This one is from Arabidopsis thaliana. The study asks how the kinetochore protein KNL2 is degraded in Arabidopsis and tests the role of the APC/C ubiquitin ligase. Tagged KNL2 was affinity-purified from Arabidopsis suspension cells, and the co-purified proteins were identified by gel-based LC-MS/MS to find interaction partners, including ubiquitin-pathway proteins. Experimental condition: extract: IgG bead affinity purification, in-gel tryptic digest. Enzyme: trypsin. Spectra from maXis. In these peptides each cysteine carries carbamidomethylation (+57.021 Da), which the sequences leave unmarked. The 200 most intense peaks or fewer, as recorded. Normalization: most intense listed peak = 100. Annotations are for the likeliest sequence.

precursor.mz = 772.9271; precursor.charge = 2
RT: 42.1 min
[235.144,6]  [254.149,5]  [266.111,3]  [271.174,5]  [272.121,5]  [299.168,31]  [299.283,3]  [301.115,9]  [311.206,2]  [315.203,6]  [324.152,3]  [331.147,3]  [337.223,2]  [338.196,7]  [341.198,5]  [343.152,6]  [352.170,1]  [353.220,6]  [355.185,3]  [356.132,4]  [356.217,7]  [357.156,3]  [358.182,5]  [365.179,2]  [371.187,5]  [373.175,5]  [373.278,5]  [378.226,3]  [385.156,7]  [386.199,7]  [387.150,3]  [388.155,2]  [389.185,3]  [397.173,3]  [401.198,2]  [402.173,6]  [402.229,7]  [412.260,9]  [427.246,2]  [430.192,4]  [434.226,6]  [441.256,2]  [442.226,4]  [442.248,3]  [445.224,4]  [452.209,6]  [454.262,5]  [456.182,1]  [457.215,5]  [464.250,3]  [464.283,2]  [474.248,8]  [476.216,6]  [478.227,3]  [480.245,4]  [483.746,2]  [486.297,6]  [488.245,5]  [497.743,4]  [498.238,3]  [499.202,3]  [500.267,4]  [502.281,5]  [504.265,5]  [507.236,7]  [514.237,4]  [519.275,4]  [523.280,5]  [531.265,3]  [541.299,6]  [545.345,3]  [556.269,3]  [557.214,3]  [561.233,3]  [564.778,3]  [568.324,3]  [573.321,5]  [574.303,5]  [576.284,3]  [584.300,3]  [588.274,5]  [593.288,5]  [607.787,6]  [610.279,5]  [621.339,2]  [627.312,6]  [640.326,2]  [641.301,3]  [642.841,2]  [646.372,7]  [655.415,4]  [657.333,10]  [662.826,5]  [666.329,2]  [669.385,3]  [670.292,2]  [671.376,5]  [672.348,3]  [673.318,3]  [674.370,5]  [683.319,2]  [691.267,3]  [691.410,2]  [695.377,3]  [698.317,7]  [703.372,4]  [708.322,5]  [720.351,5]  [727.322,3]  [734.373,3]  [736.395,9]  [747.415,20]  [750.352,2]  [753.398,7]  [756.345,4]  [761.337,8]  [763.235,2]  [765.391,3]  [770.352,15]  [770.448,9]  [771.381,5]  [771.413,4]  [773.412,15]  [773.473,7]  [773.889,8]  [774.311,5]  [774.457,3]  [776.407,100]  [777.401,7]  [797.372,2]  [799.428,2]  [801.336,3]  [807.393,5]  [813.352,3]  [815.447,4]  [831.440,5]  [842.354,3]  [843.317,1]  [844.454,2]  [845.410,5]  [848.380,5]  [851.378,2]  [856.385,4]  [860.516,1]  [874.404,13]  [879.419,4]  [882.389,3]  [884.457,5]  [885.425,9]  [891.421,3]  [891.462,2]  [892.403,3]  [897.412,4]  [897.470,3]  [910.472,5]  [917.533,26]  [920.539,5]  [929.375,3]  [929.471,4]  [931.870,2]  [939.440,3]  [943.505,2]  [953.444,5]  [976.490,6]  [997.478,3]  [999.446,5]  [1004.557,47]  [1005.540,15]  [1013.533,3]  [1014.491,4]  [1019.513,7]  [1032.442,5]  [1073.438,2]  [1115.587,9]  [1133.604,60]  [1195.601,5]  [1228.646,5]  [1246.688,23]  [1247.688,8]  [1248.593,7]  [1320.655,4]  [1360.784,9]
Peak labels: 373.278 [y3], 646.372 [y6], 747.415 [y7], 860.516 [y8], 917.533 [y9], 1004.557 [y10], 1133.604 [y11], 1246.688 [y12], 299.168 [b3], 412.260 [b4], 541.299 [b5], 1115.587 [y11-H2O], 671.376 [y13-H2O 2+], 523.280 [b5-H2O], 271.174 [a3], 356.217 [internal LIE], 1247.688 [y12 13C]
Possible sequences: {"GQLIESGITSADILK": 0.99}
Modifications: none
Elemental formula: C67H117N17O24
Theoretical neutral mass: 1543.8457 Da
Precursor mass error: -3.9 ppm
Intensity explained: 25%
Bond coverage: 8 of 14
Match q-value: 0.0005
Measured neutral mass: 1543.840 Da
Order not fixed by the main ion series: G1-L3, S10-D12, I13-K15